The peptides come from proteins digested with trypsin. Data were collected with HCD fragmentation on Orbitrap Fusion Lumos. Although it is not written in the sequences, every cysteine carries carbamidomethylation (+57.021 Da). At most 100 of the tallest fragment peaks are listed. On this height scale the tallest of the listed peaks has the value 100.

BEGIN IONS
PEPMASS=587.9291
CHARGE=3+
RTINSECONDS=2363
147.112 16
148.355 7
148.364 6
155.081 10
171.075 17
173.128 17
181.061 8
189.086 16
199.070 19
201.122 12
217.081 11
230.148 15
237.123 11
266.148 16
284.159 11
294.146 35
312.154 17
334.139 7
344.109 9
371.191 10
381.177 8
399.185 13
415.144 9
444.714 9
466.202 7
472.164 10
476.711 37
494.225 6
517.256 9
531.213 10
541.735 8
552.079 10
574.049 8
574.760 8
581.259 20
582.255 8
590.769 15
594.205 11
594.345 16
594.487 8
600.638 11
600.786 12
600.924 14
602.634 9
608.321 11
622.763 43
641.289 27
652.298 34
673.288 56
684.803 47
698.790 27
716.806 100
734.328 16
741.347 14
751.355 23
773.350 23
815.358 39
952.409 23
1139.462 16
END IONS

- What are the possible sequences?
  ESLSTYEHYASAEM[Oxidation]K (confident)

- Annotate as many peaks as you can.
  {"y(1)": 147.112, "y(2)": 294.146, "y(4)": 494.225, "y(5)": 581.259, "y(6)": 652.298, "y(7)": 815.358, "y(8)": 952.409, "y(8)²⁺": 476.711, "y(10)²⁺": 622.763, "y(11)²⁺": 673.288, "y(12)²⁺": 716.806, "y(13)²⁺": 773.350, "b(2)": 217.081, "y(2)-CH4SO": 230.148, "y(5)-CH4SO": 517.256, "y(7)-CH4SO": 751.355, "y(8)-CH4SO²⁺": 444.714, "y(10)-CH4SO²⁺": 590.769, "y(11)-CH4SO²⁺": 641.289, "y(12)-CH4SO²⁺": 684.803, "y(13)-CH4SO²⁺": 741.347, "b(2)-H2O": 199.070, "b(3)-H2O": 312.154, "b(4)-H2O": 399.185, "a(2)": 189.086, "precursor-NH3³⁺": 582.255, "int(SL-CO)": 173.128, "int(SL)": 201.122}

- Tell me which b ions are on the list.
  b2.

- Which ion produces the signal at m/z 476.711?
  m/z 476.711 = y(8)²⁺; the last 8 residues (HYASAEMK), charge 2+.